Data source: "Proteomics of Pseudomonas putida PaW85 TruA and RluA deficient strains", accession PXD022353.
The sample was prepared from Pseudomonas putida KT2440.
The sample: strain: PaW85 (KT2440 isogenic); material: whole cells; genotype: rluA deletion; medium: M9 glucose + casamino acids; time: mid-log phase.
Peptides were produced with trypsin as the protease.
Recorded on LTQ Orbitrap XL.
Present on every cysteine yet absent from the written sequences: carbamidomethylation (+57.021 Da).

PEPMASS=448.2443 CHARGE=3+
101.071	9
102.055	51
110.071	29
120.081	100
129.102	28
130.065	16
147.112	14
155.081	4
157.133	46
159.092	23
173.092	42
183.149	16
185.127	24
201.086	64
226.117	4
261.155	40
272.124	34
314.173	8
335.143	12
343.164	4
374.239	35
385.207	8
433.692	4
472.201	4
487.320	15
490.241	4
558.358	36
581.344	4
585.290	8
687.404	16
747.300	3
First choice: AEAIEAAEALLNK, 99%
Chemical formula: C58H99N15O21
Mass error: -2.2 ppm
Explained intensity: 67%
Backbone bonds with an ion: 10 of 12
Source protein: Arginine/ornithine transport ATP-binding protein AotP (aotP, Q88R51)
Observed mass: 1341.711 Da
Peak assignments:
mz,ion
147.112,y1
261.155,y2
374.239,y3
487.320,y4
558.358,y5
687.404,y6
201.086,b2
272.124,b3
385.207,b4
585.290,b6
129.102,y1-H2O
173.092,a2
157.133,int. AI-CO
185.127,int. AI
314.173,int. EAI
102.055,E immonium